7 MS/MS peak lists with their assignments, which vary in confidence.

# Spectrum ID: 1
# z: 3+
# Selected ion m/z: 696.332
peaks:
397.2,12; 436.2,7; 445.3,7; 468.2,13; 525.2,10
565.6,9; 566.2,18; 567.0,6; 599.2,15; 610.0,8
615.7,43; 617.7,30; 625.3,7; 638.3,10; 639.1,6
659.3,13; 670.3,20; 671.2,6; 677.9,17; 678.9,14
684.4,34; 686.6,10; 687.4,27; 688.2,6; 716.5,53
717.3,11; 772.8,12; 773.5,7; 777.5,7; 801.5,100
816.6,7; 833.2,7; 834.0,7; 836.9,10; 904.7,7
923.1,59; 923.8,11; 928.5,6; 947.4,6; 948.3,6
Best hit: EIN[+0.9840]GAGINSSFAVHQDVDGR
Reliability: highly likely
Mods: deamidation on N3
Cleavages seen: 7 of 19
Neutral mass: 2085.974 Da
Peak annotations:
b4-18 397.2
b5-18 468.2
b6-18 525.2
y11^2 or y18^3 615.7
b7-18 638.3
y12^2 659.3
y13^2 716.5
y14^2 772.8
y15^2 801.5
y16^2 836.9
y18^2 923.1
b18^2 928.5

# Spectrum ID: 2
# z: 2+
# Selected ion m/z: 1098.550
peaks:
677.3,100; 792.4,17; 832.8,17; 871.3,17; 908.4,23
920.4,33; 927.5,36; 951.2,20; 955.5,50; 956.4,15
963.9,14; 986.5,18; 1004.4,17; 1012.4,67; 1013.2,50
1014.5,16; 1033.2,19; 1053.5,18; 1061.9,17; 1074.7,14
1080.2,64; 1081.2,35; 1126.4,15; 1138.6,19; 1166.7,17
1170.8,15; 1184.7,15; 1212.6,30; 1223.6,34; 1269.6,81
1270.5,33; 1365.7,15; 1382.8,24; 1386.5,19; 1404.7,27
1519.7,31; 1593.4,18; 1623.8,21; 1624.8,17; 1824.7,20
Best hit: VSESAVQLLGSLGYDPNYGAR
Reliability: highly likely
Mods: none
Cleavages seen: 8 of 20
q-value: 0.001
Neutral mass: 2195.085 Da
Peak annotations:
y6 677.3
y7 792.4
b9 927.5
y8 955.5
y8 iso1 956.4
y9 1012.4
b11-18 1053.5
b12-18 1166.7
b12 1184.7
y11 1212.6
b13-18 1223.6
y12 1269.6
y12 iso1 1270.5
y13-17 1365.7
y13 1382.8
b14 1404.7
b15 1519.7
y15 1623.8
y15 iso1 1624.8

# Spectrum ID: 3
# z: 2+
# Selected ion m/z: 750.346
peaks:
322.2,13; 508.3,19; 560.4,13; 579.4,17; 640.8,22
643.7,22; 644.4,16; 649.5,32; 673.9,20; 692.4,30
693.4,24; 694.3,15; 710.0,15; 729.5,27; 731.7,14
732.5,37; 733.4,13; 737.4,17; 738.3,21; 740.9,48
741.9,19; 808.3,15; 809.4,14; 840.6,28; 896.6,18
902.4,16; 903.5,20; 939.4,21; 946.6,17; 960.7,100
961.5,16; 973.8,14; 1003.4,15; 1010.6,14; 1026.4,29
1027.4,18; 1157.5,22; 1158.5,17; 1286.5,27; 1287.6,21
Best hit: VIEMSMNDAWFR selected as M+1
Reliability: almost certain
Mods: none
Cleavages seen: 8 of 11
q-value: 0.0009
Neutral mass: 1498.677 Da (M+1 peak)
Peak annotations:
y2 322.2
y3 508.3
b5 560.4
y4 or y9^2 579.4
y5 694.3
precursor-18^2 740.9
y6 808.3
b8-18 902.4
b8-17 903.5
y7 939.4
y8 1026.4
y8 iso1 1027.4
y9 1157.5
y9 iso1 1158.5
y10 1286.5
y10 iso1 1287.6

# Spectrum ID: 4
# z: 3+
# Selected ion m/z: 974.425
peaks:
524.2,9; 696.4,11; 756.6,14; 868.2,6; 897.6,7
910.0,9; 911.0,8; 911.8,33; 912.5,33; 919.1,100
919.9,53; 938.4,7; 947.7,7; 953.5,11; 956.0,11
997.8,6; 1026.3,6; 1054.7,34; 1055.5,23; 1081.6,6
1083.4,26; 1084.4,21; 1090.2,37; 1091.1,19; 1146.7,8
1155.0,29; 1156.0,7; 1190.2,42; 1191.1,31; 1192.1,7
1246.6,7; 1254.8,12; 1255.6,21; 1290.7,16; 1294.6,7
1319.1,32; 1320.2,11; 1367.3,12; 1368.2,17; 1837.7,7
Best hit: WPGAEAEAGVDPLDAFCKTNPETDECR
Reliability: highly likely
Mods: none
Cleavages seen: 4 of 26
Neutral mass: 2920.253 Da
Peak annotations:
y26^3 912.5
b11 1083.4
b11 iso1 1084.4
y21-18^2 1146.7
y23-18^2 1246.6
y23^2 1255.6
y25^2 1319.1
y26^2 1368.2

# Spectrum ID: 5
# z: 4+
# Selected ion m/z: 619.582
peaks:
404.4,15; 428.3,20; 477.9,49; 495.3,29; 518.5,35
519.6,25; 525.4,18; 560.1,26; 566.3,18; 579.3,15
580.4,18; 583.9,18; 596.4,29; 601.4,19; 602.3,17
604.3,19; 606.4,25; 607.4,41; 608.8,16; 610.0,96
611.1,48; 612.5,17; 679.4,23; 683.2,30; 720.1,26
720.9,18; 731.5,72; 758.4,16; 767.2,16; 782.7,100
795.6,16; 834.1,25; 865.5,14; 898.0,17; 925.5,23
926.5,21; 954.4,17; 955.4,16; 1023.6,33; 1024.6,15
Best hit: KGEIPVPYKPDVDLDKIEFDR selected as M+2
Reliability: almost certain
Mods: none
Cleavages seen: 10 of 20
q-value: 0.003
Neutral mass: 2474.299 Da (M+2 peak)
Peak annotations:
y6^2 404.4
b4 428.3
b5 525.4
y4 566.3
b6-18 606.4
b6-17 607.4
y5 679.4
b13^2 720.1
y12^2 731.5
y20^3 782.7
y13^2 795.6
b15^2 834.1
b16^2 898.0
y15^2 925.5
b17^2 954.4
y17^2 1023.6

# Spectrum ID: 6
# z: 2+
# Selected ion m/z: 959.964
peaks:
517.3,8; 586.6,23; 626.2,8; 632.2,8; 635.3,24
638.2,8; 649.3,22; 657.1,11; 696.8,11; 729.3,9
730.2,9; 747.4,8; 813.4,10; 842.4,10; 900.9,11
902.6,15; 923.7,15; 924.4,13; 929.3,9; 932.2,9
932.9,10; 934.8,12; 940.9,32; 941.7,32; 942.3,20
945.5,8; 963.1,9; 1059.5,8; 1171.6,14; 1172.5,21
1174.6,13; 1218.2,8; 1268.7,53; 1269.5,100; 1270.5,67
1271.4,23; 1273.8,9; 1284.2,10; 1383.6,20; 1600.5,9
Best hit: EYLENPPPSEAELETAK selected as M+2
Reliability: more likely than not
Neutral mass: 1917.913 Da (M+2 peak)
Peak annotations:
b4-18 517.3
y11^2 586.6
b5-17 632.2
b5 649.3
b6-17 729.3
y14-18^2 747.4
y15^2 813.4
y11 1171.6
y12 1268.7

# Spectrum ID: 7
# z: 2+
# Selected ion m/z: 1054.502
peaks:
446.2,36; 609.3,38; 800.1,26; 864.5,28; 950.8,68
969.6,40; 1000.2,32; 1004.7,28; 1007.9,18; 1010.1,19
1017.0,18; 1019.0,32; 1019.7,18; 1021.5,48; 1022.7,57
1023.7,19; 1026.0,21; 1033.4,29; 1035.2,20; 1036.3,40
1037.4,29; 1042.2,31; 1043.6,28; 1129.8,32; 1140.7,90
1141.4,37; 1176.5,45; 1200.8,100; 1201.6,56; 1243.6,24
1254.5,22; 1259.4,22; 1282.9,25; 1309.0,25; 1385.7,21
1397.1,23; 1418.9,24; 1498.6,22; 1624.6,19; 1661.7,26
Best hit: IGELENEM[+15.9949]DPVAALYPSDK selected as M+1
Reliability: about even
Neutral mass: 2106.989 Da (M+1 peak)
Peak annotations:
y4 446.2
y5 609.3
y8 864.5
y10-17 1043.6
b11 1243.6
b13 1385.7
b14 1498.6
b15 1661.7

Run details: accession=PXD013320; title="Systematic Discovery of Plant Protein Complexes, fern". Sample from Ceratopteris richardii. Native protein complexes of fern (Ceratopteris richardii) frond extract were separated by size exclusion chromatography to profile co-fractionating proteins. Runs are consecutive fractions of a single separation, with no treatment comparison. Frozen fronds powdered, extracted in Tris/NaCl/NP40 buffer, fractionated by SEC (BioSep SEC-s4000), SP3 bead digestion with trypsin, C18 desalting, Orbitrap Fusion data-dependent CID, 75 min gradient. Peptides were generated by digestion with trypsin. The instrument in this experiment was Orbitrap Fusion. Low-resolution MS/MS; allow 0.5 m/z on fragment masses.